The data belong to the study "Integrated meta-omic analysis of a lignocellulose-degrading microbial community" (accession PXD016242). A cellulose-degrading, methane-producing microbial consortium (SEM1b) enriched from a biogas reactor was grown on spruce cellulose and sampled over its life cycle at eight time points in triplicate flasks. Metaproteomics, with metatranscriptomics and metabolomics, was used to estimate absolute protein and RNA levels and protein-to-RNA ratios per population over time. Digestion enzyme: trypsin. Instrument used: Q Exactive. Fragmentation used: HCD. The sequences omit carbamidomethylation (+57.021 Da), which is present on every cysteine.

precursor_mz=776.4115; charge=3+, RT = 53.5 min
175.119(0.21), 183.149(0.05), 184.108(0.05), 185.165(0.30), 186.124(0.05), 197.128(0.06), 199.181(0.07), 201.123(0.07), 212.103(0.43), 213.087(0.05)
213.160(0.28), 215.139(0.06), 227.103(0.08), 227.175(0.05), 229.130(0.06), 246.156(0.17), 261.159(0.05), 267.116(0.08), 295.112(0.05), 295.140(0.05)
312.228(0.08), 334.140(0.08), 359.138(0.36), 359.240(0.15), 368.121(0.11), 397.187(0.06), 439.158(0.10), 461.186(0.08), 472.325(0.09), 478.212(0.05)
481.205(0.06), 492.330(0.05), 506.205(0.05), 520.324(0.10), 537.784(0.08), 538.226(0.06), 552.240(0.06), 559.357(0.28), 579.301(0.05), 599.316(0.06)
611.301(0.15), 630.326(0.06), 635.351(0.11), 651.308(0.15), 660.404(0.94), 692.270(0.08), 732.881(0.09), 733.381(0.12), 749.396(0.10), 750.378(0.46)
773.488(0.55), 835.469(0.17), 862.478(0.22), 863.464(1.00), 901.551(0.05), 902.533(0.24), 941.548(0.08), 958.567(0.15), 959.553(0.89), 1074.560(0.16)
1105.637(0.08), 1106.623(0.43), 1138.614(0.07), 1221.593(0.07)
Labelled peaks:
175.119  y1 +R
246.156  y2 +A
359.240  y3 +I
472.325  y4 +L
559.357  y5 +S
660.404  y6 +T
773.488  y7 +I
902.533  y8 +Q[Deamidated]
959.553  y9 +G
1106.623  y10 +F
732.881  y13^2 +PNM[Oxidation]
213.160  b2 +VI
312.228  b3 +V
520.324  b5 +AH
635.351  b6 +D
750.378  b7 +N[Deamidated]
863.464  b8 +I
1074.560  b10 +PN
537.784  b10^2
1221.593  b11 +M[Oxidation]
611.301  b11^2
229.130  y2-17
941.548  y9-18
185.165  a2
492.330  a5
835.469  a8
184.108  internal PN-28
197.128  internal IT-18
199.181  internal LI-28
201.123  internal SL
212.103  internal PN
215.139  internal IT
227.175  internal LI
267.116  internal M[Oxidation]F-28
295.112  internal M[Oxidation]F
334.140  internal FGQ[Deamidated]
359.138  internal PNM[Oxidation]
368.121  internal HDN[Deamidated]
439.158  internal AHDN[Deamidated]
481.205  internal HDN[Deamidated]I
506.205  internal PNM[Oxidation]F
692.270  internal PNM[Oxidation]FGQ[Deamidated]
733.381  y13^2 iso1
Match: VIVAHDN[Deamidated]IPNM[Oxidation]FGQ[Deamidated]ITSLIAR
Estimated confidence: 90%
Elemental formula: C103H167N27O32S
Mass error: +5.8 ppm
Intensity explained: 85%
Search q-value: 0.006
Protein: D-3-phosphoglycerate dehydrogenase (Cthe_3035, A3DJV2)
Residues: 320-340
Protein's organism: Acetivibrio thermocellus
Measured neutral mass: 2326.213 Da
Stretches of unproven order: V1-I2, A4-H5, P9-N10